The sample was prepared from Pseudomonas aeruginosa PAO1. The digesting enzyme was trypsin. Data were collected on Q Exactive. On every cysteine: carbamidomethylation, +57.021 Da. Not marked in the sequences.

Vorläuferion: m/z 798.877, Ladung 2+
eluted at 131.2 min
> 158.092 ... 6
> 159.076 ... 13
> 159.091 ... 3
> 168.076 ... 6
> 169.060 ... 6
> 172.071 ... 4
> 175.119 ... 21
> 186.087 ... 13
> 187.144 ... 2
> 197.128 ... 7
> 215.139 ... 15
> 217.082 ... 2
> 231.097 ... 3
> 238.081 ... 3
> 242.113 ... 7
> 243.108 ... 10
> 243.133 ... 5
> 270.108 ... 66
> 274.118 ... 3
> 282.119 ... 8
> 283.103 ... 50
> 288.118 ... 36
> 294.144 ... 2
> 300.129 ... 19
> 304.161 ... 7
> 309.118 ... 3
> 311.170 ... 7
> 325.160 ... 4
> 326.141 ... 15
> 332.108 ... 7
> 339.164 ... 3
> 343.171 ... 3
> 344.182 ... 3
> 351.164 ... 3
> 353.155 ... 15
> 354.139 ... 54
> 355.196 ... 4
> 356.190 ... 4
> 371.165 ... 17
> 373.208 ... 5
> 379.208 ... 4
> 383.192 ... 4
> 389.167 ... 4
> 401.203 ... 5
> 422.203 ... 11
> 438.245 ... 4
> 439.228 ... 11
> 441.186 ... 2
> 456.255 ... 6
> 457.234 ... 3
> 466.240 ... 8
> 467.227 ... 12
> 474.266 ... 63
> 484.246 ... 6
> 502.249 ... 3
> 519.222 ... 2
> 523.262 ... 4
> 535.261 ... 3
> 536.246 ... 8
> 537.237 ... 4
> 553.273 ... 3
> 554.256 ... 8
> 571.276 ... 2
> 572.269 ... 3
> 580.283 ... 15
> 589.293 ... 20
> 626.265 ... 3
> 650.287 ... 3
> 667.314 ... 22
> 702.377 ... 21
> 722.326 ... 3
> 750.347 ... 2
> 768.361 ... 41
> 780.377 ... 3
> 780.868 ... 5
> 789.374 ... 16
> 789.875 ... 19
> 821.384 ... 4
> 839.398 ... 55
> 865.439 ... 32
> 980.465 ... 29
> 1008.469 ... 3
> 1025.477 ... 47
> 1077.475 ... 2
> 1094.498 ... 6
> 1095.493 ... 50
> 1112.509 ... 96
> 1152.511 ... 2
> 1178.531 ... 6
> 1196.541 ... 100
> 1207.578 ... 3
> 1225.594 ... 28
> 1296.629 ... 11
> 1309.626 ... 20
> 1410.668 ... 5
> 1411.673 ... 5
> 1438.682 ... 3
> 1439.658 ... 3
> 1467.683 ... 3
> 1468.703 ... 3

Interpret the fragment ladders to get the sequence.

Neutral mass 1595.739 Da (precursor m/z 798.877, 2+).

y ladder from the C-terminus, baseline water + proton = 19.018:
y1 175.119: +156.101 = R
y2 304.161: +129.042 = E
y4 474.266: +170.105 = possibly A + V, or G + L/I (order not shown)
y5 589.293: +115.027 = D
y6 702.377: +113.084 = L/I
y7 865.439: +163.062 = Y
y8 980.465: +115.026 = D
y9 1095.493: +115.028 = D
y10 1196.541: +101.048 = T
y11 1309.626: +113.085 = L/I
What remains between the final y ion and the whole peptide (MH+)? 287.12 = possibly T + W (order not shown)

b series, reading in from the N-terminus, initial value a proton (1.007):
b2 159.076: +158.069 = possibly A + S, or G + T (order not shown)
b3 288.118: +129.042 = E
b4 401.203: +113.085 = L/I
b5 502.249: +101.046 = T

These steps get as far as [158.069]ELTDDYLD[170.105]ER, leaving the gaps open. I and L are not distinguished.

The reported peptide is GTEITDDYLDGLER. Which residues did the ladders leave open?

GT accounts for the 158.069 gap (calc. 158.069).
GL accounts for the 170.105 gap (calc. 170.106).
The peptide's calculated mass is 1595.731 Da.

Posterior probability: 90%
Peak identities: y10 1196.541, b3-H2O 270.108, y4 474.266, y9 1095.493, b3 288.118, y7 865.439, y8 980.465, y1 175.119, y6 702.377, y11 1309.626, y5 589.293, IT internal 215.139, b2 159.076, TDD internal 332.108, y2 304.161, IT-H2O internal 197.128, y4-H2O 456.255, y1-NH3 158.092, y10-H2O 1178.531, EI internal 243.133, b4 401.203, a4 373.208, b4-H2O 383.192, b5 502.249, y5-NH3 572.269, TE internal 231.097, TEI internal 344.182, IT-CO internal 187.144, TD internal 217.082, y5-H2O 571.276, y9-H2O 1077.475
Probably co-isolated: QGNALSWATSGGSGFR, 2+, precursor 798.38. Ions: b2 186.087, b3 300.129, b4 371.165, y3 379.208, y4 466.240, y5 523.262, y6 580.283, y7 667.314, y8 768.361, y9 839.398, y10 1025.477, y11 1112.509, y12 1225.594, y13 1296.629, y14 1410.668